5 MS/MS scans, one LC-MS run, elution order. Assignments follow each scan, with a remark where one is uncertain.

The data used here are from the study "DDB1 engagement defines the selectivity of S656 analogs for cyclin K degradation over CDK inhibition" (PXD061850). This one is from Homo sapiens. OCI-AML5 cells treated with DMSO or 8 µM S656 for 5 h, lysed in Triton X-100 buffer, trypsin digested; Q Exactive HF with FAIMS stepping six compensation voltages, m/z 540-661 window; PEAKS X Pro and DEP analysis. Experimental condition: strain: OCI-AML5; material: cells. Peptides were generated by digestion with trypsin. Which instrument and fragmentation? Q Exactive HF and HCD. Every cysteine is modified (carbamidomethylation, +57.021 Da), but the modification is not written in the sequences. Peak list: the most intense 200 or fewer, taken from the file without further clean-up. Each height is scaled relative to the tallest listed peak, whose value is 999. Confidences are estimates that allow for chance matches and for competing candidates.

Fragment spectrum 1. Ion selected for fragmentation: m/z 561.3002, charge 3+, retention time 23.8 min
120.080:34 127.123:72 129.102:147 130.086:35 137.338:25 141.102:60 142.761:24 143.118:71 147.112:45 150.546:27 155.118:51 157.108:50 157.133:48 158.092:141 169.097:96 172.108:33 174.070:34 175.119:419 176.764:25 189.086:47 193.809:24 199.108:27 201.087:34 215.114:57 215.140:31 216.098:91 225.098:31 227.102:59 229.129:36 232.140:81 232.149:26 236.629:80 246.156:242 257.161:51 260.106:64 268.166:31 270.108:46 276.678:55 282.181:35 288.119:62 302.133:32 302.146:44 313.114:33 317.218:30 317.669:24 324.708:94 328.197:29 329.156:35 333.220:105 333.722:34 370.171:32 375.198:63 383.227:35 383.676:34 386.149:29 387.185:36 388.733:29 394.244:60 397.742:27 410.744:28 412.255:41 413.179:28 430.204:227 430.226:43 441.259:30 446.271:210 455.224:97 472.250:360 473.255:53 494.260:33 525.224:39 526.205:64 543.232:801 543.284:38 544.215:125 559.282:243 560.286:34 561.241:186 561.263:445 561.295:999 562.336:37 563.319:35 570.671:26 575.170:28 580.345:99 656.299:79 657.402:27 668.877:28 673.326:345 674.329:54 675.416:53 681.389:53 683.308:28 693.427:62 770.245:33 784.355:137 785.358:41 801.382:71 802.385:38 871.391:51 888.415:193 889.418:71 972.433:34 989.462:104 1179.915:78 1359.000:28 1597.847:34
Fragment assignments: 175.119 (y1 +R) | 246.156 (y2 +A) | 375.198 (y3 +E) | 472.250 (y4 +P) | 236.629 (y4 2+) | 559.282 (y5 +S) | 673.326 (y6 +N) | 801.382 (y7 +Q) | 888.415 (y8 +S) | 989.462 (y9 +T) | 155.118 (b1 +[+26.0157]-K) | 412.255 (b3 +KE) | 580.345 (b5 +PA) | 693.427 (b6 +I) | 397.742 (b7 2+ +T) | 441.259 (b8 2+ +S) | 157.108 (y1-H2O) | 158.092 (y1-NH3) | 229.129 (y2-NH3) | 455.224 (y4-NH3) | 656.299 (y6-NH3) | 784.355 (y7-NH3) | 871.391 (y8-NH3) | 972.433 (y9-NH3) | 394.244 (b3-H2O) | 563.319 (b5-NH3) | 675.416 (b6-H2O) | 388.733 (b7-H2O 2+) | 127.123 (a1) | 141.102 (PA-CO internal) | 169.097 (PA internal) | 189.086 (TS internal) | 199.108 (EP-CO internal) | 201.087 (EA internal) | 215.140 (IT internal) | 216.098 (SQ internal) | 227.102 (EP internal) | 282.181 (PAI internal) | 383.227 (PAIT internal) | 430.226 (ITSQ internal) | 473.255 (y4 M+1) | 560.286 (y5 M+1) | 674.329 (y6 M+1) | 785.358 (y7-NH3 M+1) | 802.385 (y7 M+1) | 889.418 (y8 M+1)
Putative IDs:
1. [+26.0157]-KKEPAITSQNSPEAR | moderate

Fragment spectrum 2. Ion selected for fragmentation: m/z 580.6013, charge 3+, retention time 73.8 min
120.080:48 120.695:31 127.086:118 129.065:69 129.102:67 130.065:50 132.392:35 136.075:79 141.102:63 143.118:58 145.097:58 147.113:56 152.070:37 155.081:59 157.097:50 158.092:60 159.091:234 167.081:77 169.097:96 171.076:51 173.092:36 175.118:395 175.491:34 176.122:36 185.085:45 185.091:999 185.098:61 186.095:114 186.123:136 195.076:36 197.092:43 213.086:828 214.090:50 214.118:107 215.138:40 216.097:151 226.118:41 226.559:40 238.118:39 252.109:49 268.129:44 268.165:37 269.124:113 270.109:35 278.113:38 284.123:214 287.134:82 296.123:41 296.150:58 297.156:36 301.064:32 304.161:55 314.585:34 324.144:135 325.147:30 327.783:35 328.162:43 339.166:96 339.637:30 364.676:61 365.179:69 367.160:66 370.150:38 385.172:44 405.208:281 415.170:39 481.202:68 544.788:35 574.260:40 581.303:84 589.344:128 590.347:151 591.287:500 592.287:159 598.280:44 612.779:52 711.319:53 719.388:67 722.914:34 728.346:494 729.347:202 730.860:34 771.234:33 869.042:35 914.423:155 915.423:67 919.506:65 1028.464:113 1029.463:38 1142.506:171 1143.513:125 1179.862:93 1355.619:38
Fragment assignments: 175.118 (y1 +R) | 304.161 (y2 +E) | 405.208 (y3 +T) | 591.287 (y4 +W) | 296.150 (y4 2+) | 728.346 (y5 +H) | 364.676 (y5 2+) | 914.423 (y6 +W) | 1028.464 (y7 +N) | 1142.506 (y8 +N) | 1355.619 (y10 +NV) | 213.086 (b2 +[+26.0157]-AD) | 284.123 (b3 +A) | 385.172 (b4 +T) | 598.280 (b6 +NV) | 158.092 (y1-NH3) | 287.134 (y2-NH3) | 574.260 (y4-NH3) | 711.319 (y5-NH3) | 612.779 (y9-NH3 2+) | 195.076 (b2-H2O) | 367.160 (b4-H2O) | 481.202 (b5-H2O) | 185.091 (a2) | 145.097 (AT-CO internal) | 155.081 (AT-H2O internal) | 173.092 (AT internal) | 186.123 (NV-CO internal) | 214.118 (NV internal) | 216.097 (TN internal) | 324.144 (WH internal) | 328.162 (NVN internal) | 415.170 (NNW internal) | 159.091 (imm. W) | 176.122 (y1 M+1) | 186.095 (a2 M+1) | 214.090 (b2 M+1) | 325.147 (WH internal M+1) | 592.287 (y4 M+1) | 729.347 (y5 M+1) | 915.423 (y6 M+1) | 1029.463 (y7 M+1) | 1143.513 (y8 M+1)
Putative IDs:
1. [+26.0157]-ADATNVNNWHWTER | strong
PTMs: an acetaldehyde adduct on the N-terminus
Matched intensity: 70%
Protein match: Activator of 90 kDa heat shock protein ATPase homolog 1 (AHSA1, O95433)
Protein's organism: Homo sapiens

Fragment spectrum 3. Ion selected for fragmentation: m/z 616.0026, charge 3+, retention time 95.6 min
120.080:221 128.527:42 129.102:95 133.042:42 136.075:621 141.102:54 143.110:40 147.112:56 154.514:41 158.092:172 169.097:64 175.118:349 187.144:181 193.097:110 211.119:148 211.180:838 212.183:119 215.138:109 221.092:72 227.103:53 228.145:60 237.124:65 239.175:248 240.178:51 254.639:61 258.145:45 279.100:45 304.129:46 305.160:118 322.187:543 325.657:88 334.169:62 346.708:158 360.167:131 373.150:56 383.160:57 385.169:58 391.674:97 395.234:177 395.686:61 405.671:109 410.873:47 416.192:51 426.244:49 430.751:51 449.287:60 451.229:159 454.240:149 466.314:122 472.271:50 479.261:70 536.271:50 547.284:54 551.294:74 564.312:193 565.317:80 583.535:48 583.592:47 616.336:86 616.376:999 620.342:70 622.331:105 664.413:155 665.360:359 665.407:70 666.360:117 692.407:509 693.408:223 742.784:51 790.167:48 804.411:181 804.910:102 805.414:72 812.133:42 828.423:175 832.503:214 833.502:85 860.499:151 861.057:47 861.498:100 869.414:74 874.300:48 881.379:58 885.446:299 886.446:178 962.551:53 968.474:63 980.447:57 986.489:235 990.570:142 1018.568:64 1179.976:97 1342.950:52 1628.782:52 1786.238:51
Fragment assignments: 175.118 (y1 +R) | 322.187 (y2 +F) | 451.229 (y3 +E) | 564.312 (y4 +L) | 665.360 (y5 +T) | 828.423 (y6 +Y) | 885.446 (y7 +G) | 986.489 (y8 +T) | 804.411 (y14 2+) | 239.175 (b2 +[+26.0157]-LV) | 466.314 (b4 +AR) | 692.407 (b6 +PE) | 346.708 (b6 2+) | 395.234 (b7 2+ +P) | 860.499 (b8 +A) | 430.751 (b8 2+) | 1018.568 (b10 +TG) | 158.092 (y1-NH3) | 305.160 (y2-NH3) | 547.284 (y4-NH3) | 968.474 (y8-H2O) | 449.287 (b4-NH3) | 472.271 (b9-H2O 2+) | 211.180 (a2) | 664.413 (a6) | 832.503 (a8) | 990.570 (a10) | 141.102 (PA-CO internal) | 169.097 (PA internal) | 187.144 (TL-CO internal) | 193.097 (GY-CO internal) | 215.138 (TL internal) | 221.092 (GY internal) | 227.103 (PE internal) | 228.145 (AR internal) | 454.240 (ARPE internal) | 120.080 (imm. F) | 136.075 (imm. Y) | 212.183 (a2 M+1) | 240.178 (b2 M+1) | 565.317 (y4 M+1) | 666.360 (y5 M+1) | 693.408 (b6 M+1) | 804.910 (y14 2+ M+1) | 805.414 (y14 2+ M+2) | 833.502 (a8 M+1) | 861.498 (b8 M+1) | 886.446 (y7 M+1)
Putative IDs:
1. [+26.0157]-LVARPEPATGYTLEFR | strong
PTMs: an acetaldehyde adduct on the N-terminus
Matched intensity: 69%
Protein match: Fascin (FSCN1, Q16658)
Protein's organism: Homo sapiens

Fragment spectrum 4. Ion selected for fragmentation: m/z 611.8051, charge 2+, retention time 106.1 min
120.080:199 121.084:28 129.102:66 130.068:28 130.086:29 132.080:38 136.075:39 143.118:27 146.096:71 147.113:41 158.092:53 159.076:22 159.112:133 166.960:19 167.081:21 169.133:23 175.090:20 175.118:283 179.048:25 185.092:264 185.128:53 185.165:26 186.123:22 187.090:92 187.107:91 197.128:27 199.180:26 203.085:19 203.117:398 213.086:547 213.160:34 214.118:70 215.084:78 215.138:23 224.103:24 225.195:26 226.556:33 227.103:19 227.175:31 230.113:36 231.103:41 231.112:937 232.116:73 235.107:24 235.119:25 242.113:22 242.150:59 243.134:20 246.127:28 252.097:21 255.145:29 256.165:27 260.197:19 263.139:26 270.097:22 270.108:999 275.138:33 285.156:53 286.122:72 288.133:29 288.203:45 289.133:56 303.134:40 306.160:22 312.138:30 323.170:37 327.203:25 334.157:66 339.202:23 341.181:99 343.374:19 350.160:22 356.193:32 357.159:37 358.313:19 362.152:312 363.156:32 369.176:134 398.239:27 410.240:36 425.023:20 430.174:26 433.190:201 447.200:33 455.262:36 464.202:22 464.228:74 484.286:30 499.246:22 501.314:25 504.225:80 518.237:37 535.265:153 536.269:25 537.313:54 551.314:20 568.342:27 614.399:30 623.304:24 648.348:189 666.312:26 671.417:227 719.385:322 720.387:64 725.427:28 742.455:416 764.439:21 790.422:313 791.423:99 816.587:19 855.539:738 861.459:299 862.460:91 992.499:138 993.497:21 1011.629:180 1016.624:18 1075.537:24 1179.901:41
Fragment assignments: 175.118 (y1 +R) | 306.160 (y2 +M) | 464.228 (y4 +GT) | 535.265 (y5 +A) | 648.348 (y6 +L) | 719.385 (y7 +A) | 790.422 (y8 +A) | 861.459 (y9 +A) | 992.499 (y10 +M) | 231.112 (b2 +[+26.0157]-FG) | 362.152 (b3 +M) | 433.190 (b4 +A) | 504.225 (b5 +A) | 158.092 (y1-NH3) | 289.133 (y2-NH3) | 447.200 (y4-NH3) | 518.237 (y5-NH3) | 146.096 (a1) | 203.117 (a2) | 334.157 (a3) | 159.076 (GT internal) | 175.090 (MA-CO internal) | 185.128 (AL internal) | 203.085 (MA internal) | 214.118 (AAA internal) | 230.113 (AGT internal) | 242.150 (LAG internal) | 256.165 (AAL internal) | 327.203 (AAAL internal) | 120.080 (imm. F) | 121.084 (imm. F M+1) | 232.116 (b2 M+1) | 363.156 (b3 M+1) | 536.269 (y5 M+1) | 720.387 (y7 M+1) | 791.423 (y8 M+1) | 862.460 (y9 M+1) | 993.497 (y10 M+1)
Putative IDs:
1. [+26.0157]-FGMAAALAGTMR | moderate

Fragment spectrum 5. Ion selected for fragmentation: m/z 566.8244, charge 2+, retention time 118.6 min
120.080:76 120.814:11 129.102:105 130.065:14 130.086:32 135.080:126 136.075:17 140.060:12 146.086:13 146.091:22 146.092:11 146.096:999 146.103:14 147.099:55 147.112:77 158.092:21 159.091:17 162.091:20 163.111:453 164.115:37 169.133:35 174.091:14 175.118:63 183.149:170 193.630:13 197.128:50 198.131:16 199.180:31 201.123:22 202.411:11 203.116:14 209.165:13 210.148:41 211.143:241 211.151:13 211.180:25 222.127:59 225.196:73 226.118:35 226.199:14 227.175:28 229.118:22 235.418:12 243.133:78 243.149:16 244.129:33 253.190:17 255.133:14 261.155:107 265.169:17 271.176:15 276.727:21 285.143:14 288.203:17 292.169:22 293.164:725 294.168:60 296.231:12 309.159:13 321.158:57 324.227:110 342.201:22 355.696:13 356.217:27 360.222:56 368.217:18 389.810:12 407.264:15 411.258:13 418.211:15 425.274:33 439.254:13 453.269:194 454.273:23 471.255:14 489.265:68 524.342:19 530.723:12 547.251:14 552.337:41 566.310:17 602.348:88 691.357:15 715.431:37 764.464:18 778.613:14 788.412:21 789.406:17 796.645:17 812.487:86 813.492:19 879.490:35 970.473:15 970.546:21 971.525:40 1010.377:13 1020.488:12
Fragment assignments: 147.112 (y1 +K) | 261.155 (y2 +N) | 360.222 (y3 +V) | 489.265 (y4 +E) | 602.348 (y5 +I) | 715.431 (y6 +L) | 812.487 (y7 +P) | 174.091 (b1 +[+26.0157]-F) | 321.158 (b2 +F) | 418.211 (b3 +P) | 129.102 (y1-H2O) | 130.086 (y1-NH3) | 244.129 (y2-NH3) | 471.255 (y4-H2O) | 146.096 (a1) | 293.164 (a2) | 183.149 (PL-CO internal) | 199.180 (LI-CO internal) | 201.123 (EV-CO internal) | 211.143 (PL internal) | 227.175 (LI internal) | 229.118 (EV internal) | 243.133 (IE internal) | 324.227 (PLI internal) | 342.201 (IEV internal) | 356.217 (LIE internal) | 453.269 (PLIE internal) | 552.337 (PLIEV internal) | 120.080 (imm. F) | 147.099 (a1 M+1) | 294.168 (a2 M+1) | 454.273 (PLIE internal M+1) | 813.492 (y7 M+1)
Putative IDs:
1. [+26.0157]-FFPLIEVNK | strong
PTMs: an acetaldehyde adduct on the N-terminus
Matched intensity: 67%
Protein match: Replication protein A 70 kDa DNA-binding subunit (RPA1, P27694)
Protein's organism: Homo sapiens